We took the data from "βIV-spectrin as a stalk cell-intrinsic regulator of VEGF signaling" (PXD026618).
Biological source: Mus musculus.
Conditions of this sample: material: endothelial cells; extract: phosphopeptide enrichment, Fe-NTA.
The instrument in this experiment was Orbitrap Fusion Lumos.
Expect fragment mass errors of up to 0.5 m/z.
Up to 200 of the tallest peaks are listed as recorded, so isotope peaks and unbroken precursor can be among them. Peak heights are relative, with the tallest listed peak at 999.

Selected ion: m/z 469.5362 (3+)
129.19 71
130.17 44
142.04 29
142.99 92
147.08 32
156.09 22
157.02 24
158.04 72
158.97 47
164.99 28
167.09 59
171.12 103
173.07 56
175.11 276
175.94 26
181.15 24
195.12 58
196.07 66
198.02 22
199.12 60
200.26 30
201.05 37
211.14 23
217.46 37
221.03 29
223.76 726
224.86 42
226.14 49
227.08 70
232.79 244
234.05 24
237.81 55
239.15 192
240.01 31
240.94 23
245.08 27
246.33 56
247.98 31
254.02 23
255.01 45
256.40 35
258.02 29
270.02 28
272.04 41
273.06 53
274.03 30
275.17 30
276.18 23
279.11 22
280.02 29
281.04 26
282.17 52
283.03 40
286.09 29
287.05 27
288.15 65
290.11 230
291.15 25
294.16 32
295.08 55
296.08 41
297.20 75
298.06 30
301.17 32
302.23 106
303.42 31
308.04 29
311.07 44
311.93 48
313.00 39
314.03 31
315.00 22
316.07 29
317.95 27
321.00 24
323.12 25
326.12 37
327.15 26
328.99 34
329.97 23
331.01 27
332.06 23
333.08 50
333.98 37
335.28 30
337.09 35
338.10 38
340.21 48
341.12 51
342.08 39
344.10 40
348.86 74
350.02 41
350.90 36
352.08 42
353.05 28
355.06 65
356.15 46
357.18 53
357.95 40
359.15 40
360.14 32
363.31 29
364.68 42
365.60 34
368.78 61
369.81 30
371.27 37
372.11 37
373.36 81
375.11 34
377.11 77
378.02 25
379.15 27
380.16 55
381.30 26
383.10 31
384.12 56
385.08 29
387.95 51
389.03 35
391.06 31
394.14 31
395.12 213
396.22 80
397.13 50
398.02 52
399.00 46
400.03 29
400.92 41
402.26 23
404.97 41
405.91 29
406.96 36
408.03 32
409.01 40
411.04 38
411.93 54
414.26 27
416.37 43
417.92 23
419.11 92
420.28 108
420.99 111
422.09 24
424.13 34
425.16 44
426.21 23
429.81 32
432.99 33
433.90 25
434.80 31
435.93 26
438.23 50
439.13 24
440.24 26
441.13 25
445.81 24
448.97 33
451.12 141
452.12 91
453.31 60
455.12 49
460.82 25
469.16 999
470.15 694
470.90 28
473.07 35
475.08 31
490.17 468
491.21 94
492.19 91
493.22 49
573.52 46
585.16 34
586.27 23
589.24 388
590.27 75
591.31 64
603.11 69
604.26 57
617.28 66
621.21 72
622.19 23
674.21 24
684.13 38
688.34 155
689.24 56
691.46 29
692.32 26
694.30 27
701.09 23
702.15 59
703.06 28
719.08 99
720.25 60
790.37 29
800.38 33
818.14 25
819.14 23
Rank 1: HTSS[Phospho]PEVVAEDR (medium, 75%); alternatively HTS[Phospho]SPEVVAEDR (very low, 20%)
The site of the modification is ambiguous.
Protein: Rho family-interacting cell polarization regulator 1 (Ripor1, Q68FE6) | Organism: Mus musculus | Observed mass: 1405.587 Da
Assignments for the first candidate:
175.11	y(1)
290.11	y(2)
419.11	y(3)
490.17	y(4)
589.24	y(5)
688.34	y(6)
239.15	b(2)
326.12	b(3)
158.04	y(1)-NH3
395.12	b(4)-H3PO4
621.21	b(6)-H3PO4
396.22	b(4)-H3PO4 isotope
491.21	y(4) isotope
622.19	b(6)-H3PO4 isotope
689.24	y(6) isotope